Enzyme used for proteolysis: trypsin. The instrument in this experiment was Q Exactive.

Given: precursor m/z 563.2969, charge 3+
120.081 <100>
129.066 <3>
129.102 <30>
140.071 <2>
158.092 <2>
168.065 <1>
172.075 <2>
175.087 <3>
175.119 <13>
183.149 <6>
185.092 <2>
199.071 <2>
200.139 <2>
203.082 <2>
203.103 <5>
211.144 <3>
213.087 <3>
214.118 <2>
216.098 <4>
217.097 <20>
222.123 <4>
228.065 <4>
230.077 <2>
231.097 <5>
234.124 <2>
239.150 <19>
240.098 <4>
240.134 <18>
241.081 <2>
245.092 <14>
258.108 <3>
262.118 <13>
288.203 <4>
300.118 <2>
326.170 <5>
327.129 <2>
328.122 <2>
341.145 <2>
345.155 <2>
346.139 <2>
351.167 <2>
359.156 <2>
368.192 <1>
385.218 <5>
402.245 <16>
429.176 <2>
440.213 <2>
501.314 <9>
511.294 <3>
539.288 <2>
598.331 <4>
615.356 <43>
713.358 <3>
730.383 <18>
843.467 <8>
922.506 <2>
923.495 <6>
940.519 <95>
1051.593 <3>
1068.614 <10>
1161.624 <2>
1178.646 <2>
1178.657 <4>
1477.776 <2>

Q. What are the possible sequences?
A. FNTEQKPLDNVNIR, high, 99%

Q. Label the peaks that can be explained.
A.
120.081: Imm-F
158.092: y(1)-NH3
175.119: y(1)
183.149: PL-CO internal
203.103: TE-CO internal
211.144: PL internal
213.087: TE-H2O internal
214.118: NV internal
216.098: NT internal
230.077: DN internal
231.097: TE internal
234.124: a(2)
240.098: EQ-H2O internal
245.092: b(2)-NH3
258.108: EQ internal
262.118: b(2)
288.203: y(2)
326.170: PLD internal
341.145: TEQ-H2O internal
345.155: b(3)-H2O
346.139: b(3)-NH3
359.156: TEQ internal
385.218: y(3)-NH3
402.245: y(3)
440.213: PLDN internal
501.314: y(4)
598.331: y(5)-NH3
615.356: y(5)
713.358: y(6)-NH3
730.383: y(6)
843.467: y(7)
922.506: y(8)-H2O
923.495: y(8)-NH3
940.519: y(8)
1051.593: y(9)-NH3
1068.614: y(9)
1178.657: y(10)-H2O

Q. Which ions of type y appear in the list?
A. y1, y2, y3, y4, y5, y6, y7, y8 and y9.

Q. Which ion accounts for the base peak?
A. The peak at m/z 120.081 is Imm-F: the immonium ion of phenylalanine.